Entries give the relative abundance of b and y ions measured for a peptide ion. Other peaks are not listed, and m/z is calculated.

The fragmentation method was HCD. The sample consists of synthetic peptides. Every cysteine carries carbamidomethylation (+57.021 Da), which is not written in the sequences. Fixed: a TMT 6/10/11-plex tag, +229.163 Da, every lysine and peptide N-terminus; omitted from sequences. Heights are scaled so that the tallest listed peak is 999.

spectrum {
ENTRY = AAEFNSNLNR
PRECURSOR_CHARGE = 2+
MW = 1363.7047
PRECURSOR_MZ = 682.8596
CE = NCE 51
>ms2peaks
175.119,569 (y1)
289.162,80 (y2)
301.207,589 (b1)
372.244,539 (b2)
402.246,50 (y3)
501.287,999 (b3)
516.289,40 (y4)
603.321,40 (y5)
648.355,290 (b4)
717.364,50 (y6)
762.398,200 (b5)
849.430,40 (b6)
864.432,20 (y7)
963.473,10 (b7)
}

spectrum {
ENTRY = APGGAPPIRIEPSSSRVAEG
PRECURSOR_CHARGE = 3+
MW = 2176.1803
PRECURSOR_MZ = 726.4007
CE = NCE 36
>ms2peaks
205.082,30 (y2)
276.119,20 (y3)
301.207,999 (b1)
398.260,20 (b2)
445.222,30 (y9 2+)
455.282,30 (b3)
512.303,160 (b4)
523.819,170 (b9 2+)
531.289,20 (y5)
580.361,30 (b10 2+)
583.340,769 (b5)
618.321,30 (y6)
644.336,30 (y12 2+)
644.882,290 (b11 2+)
680.393,30 (b6)
693.409,20 (b12 2+)
705.353,70 (y7)
736.925,70 (b13 2+)
780.441,80 (b14 2+)
792.385,30 (y8)
797.931,160 (y15 2+)
823.957,50 (b15 2+)
833.450,30 (y16 2+)
861.960,30 (y17 2+)
889.437,490 (y9)
938.997,949 (y19 2+)
1018.480,80 (y10)
1131.564,110 (y11)
}

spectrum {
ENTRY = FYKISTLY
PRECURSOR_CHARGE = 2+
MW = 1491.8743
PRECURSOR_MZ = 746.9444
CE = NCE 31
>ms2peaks
182.081,50 (y1)
295.165,80 (y2)
377.239,280 (b1)
505.826,310 (b4 2+)
540.302,80 (b2)
549.342,460 (b5 2+)
599.865,959 (b6 2+)
656.407,999 (b7 2+)
897.560,100 (b3)
953.587,110 (y6)
1010.644,60 (b4)
1097.676,60 (b5)
1116.650,260 (y7)
1198.724,50 (b6)
}

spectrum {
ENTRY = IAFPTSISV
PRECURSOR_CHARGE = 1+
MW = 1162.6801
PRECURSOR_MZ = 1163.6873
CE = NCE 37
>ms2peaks
205.118,30 (y2)
343.254,539 (b1)
414.291,999 (b2)
561.360,460 (b3)
603.335,20 (y6)
658.413,20 (b4)
759.460,50 (b5)
846.492,60 (b6)
959.576,10 (b7)
}

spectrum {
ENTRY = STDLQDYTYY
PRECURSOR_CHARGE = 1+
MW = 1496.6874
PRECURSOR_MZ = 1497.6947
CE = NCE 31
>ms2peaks
317.202,60 (b1)
418.250,60 (b2)
533.277,659 (b3)
646.361,220 (b4)
774.419,220 (b5)
889.446,999 (b6)
1052.510,320 (b7)
1153.557,250 (b8)
1316.621,80 (b9)
}

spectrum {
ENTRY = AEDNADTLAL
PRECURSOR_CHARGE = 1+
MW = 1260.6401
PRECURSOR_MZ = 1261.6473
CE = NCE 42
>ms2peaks
132.102,10 (y1)
301.207,519 (b1)
430.250,380 (b2)
545.277,999 (b3)
659.320,380 (b4)
730.357,120 (b5)
845.384,549 (b6)
946.432,50 (b7)
}

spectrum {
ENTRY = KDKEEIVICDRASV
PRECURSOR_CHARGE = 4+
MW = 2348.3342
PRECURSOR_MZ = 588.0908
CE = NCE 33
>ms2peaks
118.086,122 (y1)
205.118,61 (y2)
294.218,61 (b1 2+)
351.731,245 (b2 2+)
353.909,41 (b3 3+)
396.923,163 (b4 3+)
410.703,41 (y7 2+)
432.257,163 (y4)
439.938,734 (b5 3+)
477.632,510 (b6 3+)
510.655,632 (b7 3+)
547.283,41 (y5)
548.350,306 (b8 3+)
587.428,999 (b1)
601.693,61 (b9 3+)
640.036,265 (b10 3+)
659.403,122 (b5 2+)
702.455,41 (b2)
707.314,245 (y6)
715.945,122 (b6 2+)
765.479,102 (b7 2+)
820.398,265 (y7)
822.021,20 (b8 2+)
824.451,102 (y12 2+)
881.964,41 (y13 2+)
919.467,143 (y8)
1032.551,41 (y9)
1161.593,41 (y10)
}

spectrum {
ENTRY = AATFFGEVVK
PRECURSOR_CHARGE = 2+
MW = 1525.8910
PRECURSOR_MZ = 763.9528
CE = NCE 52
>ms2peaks
301.207,999 (b1)
372.244,769 (b2)
376.276,280 (y1)
473.292,589 (b3)
475.344,100 (y2)
574.413,30 (y3)
620.361,220 (b4)
760.477,10 (y5)
767.429,90 (b5)
824.450,100 (b6)
953.493,40 (b7)
}

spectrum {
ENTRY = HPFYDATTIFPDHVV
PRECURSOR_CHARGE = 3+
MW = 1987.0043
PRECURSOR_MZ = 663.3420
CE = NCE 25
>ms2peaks
306.179,114 (b3 2+)
354.214,102 (y3)
357.184,68 (y6 2+)
367.229,272 (b1)
387.710,204 (b4 2+)
445.224,772 (b5 2+)
469.241,34 (y4)
480.742,749 (b6 2+)
531.266,340 (b7 2+)
566.293,738 (y5)
581.790,272 (b8 2+)
611.350,148 (b3)
638.332,68 (b9 2+)
711.866,57 (b10 2+)
713.362,999 (y6)
774.414,68 (b4)
826.446,307 (y7)
889.441,91 (b5)
927.493,329 (y8)
960.478,148 (b6)
1028.541,170 (y9)
1061.525,91 (b7)
1099.578,45 (y10)
1162.573,57 (b8)
1214.605,68 (y11)
1377.668,34 (y12)
}

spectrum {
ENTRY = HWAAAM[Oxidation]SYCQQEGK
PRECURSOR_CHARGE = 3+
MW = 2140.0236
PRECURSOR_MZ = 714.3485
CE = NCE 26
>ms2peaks
312.676,30 (b3 2+)
345.703,30 (y4 2+)
348.195,110 (b4 2+)
367.229,110 (b1)
376.276,220 (y1)
383.714,200 (b5 2+)
409.732,70 (y5 2+)
433.297,999 (y2)
457.231,410 (b6 2+)
489.747,170 (y6 2+)
500.747,430 (b7 2+)
562.340,929 (y3)
571.279,30 (y7 2+)
582.279,110 (b8 2+)
624.346,200 (b3)
662.294,240 (b9 2+)
690.398,689 (y4)
695.383,290 (b4)
726.324,280 (b10 2+)
766.420,300 (b5)
790.353,330 (b11 2+)
818.457,380 (y5)
854.874,230 (b12 2+)
913.455,220 (b6)
978.488,539 (y6)
1000.487,170 (b7)
1141.551,80 (y7)
1163.551,240 (b8)
1228.583,100 (y8)
1323.581,110 (b9)
1451.640,70 (b10)
}